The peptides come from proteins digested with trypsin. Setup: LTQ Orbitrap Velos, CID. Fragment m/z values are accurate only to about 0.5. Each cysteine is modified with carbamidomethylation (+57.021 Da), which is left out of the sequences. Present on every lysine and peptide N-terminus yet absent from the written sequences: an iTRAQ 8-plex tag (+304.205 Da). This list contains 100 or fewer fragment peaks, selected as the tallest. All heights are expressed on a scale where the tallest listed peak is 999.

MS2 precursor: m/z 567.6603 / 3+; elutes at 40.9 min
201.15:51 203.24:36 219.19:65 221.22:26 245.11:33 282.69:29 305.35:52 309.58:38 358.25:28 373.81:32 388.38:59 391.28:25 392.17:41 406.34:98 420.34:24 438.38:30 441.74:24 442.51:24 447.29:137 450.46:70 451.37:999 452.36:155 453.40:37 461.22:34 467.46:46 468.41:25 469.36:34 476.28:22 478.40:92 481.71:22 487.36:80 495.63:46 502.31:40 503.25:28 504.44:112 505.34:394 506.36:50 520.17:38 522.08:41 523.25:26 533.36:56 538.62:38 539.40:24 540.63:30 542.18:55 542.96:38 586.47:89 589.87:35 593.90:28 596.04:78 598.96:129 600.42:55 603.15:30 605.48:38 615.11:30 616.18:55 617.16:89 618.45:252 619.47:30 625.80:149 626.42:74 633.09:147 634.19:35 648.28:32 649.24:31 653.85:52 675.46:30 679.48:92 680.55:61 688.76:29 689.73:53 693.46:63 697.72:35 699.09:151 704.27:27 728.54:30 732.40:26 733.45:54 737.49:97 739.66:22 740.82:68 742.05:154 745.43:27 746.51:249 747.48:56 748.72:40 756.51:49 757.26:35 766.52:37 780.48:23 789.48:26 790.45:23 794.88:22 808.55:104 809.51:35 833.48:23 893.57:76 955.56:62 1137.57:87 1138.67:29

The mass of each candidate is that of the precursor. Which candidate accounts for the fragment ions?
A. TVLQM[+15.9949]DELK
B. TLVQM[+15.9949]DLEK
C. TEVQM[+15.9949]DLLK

Answer A: TVLQM[+15.9949]DELK.

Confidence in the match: secure, 99%
Fragment ions:
406.34: b1
447.29: b5++
451.37: y1
452.36: y1 iso1
478.40: y5++
487.36: b2-H2O
505.34: b2
506.36: b2 iso1
598.96: y7++
600.42: b3-H2O
617.16: b8-H2O++
618.45: b3
619.47: b3 iso1
625.80: b8++
675.46: y3-H2O
693.46: y3
746.51: b4
747.48: b4 iso1
808.55: y4
809.51: y4 iso1
893.57: b5
955.56: y5
1137.57: b7
1138.67: b7 iso1